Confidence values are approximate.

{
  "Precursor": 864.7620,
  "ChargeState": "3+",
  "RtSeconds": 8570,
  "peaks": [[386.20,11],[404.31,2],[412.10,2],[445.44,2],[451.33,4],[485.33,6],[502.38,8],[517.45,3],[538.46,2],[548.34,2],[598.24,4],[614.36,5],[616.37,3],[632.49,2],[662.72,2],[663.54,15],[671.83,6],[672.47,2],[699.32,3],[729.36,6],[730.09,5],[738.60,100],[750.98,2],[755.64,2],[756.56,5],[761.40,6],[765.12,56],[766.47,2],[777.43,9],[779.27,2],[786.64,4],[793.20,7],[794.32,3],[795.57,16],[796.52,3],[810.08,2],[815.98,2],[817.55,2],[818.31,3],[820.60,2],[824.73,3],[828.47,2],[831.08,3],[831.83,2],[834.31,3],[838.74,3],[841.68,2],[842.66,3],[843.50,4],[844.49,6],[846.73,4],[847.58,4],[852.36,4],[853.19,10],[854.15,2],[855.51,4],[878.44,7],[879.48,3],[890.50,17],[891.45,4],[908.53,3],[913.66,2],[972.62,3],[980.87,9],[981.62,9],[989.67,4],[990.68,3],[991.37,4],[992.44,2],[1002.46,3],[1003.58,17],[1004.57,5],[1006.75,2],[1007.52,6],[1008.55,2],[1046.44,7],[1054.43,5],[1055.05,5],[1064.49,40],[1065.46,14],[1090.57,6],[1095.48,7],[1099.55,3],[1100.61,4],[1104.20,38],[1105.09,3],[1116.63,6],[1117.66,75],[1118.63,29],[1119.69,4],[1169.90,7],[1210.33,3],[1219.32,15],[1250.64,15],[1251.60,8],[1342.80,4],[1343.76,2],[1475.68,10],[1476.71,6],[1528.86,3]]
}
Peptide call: [TMTpro]-VIDEELNPQWGETYEVMVH (prob. 99%)
PTMs: a TMTpro tag on the N-terminus
Formula: C110[13C]7H175N25[15N]2O37S
Mass error: +4.0 ppm
Backbone bonds with an ion: 15 of 18
Termini: one end was not made by the enzyme
Annotated peaks: y12++ 738.60, b7 1117.66, b10++ 765.12, y9 1064.49, b16++ 1104.20, b7 iso1 1118.63, b6 1003.58, b5 890.50, y13++ 795.57, y10 1250.64, b18++ 1219.32, y9 iso1 1065.46, y3 386.20, y12 1475.68, y16++ 980.87, y6 777.43, b6++ 502.38, y10 iso1 1251.60, y7 878.44, y8 1007.52, y12 iso1 1476.71, b4 761.40, y4 485.33, b6 iso1 1004.57, b5 iso1 891.45, b7-NH3 1100.61, b9 1342.80, b10 1528.86, y7 iso1 879.48, b2 517.45, b9 iso1 1343.76, y8 iso1 1008.55, b1 404.31, b3 632.49

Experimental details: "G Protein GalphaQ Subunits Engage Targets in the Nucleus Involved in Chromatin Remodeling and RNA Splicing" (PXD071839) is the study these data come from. This one is from Homo sapiens. Sample conditions: strain: HEK293A; material: cells; extract: streptavidin pulldown of biotinylated proteins; multiplexed conditions: Galphaq(Q209L)-TurboID, Galphaq(wild type)-TurboID, TurboID-CaaX control. enzyme=trypsin. Peptides were fragmented with CID and the spectra were recorded on Orbitrap Fusion. The fragment scans are low resolution (about ±0.5 m/z).